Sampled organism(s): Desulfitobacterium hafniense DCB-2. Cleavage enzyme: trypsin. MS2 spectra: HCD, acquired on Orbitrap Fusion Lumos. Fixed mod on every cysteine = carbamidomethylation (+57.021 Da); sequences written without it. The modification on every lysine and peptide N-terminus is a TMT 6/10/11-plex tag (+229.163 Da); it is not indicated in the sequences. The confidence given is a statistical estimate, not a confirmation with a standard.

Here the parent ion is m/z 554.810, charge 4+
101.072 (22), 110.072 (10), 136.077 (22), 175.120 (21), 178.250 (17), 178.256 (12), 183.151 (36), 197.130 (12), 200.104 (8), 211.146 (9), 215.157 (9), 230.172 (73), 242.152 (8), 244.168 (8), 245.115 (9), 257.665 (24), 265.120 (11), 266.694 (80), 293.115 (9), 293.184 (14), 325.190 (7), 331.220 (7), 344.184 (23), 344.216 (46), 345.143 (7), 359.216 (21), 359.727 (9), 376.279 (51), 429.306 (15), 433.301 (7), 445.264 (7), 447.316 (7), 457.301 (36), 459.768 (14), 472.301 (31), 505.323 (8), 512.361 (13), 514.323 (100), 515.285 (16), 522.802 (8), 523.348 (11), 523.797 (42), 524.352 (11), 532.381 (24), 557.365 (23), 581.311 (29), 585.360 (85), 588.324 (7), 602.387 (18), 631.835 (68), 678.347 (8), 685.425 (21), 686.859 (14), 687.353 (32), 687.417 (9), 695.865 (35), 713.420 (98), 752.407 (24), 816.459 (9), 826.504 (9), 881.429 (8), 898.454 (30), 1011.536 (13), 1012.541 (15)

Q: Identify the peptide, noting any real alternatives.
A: NIGAQLQTDQAEADKR (0.99)

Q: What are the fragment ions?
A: 175.120 (y1), 532.381 (y2), 266.694 (y2++), 359.727 (y4++), 459.768 (y6++), 523.797 (y7++), 581.311 (y8++), 631.835 (y9++), 695.865 (y10++), 752.407 (y11++), 344.216 (b1), 457.301 (b2), 514.323 (b3), 585.360 (b4), 713.420 (b5), 826.504 (b6), 515.285 (y7-NH3++), 686.859 (y10-H2O++), 687.353 (y10-NH3++), 429.306 (a2), 557.365 (a4), 685.425 (a5), 200.104 (internal AQ), 242.152 (internal QL), 345.143 (internal QTD), 101.072 (imm. Q), 230.172 (whole tag)

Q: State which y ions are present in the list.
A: y1, y2, y4, y6, y7, y8, y9, y10 and y11.

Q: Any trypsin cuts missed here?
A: 1 skipped, after K15.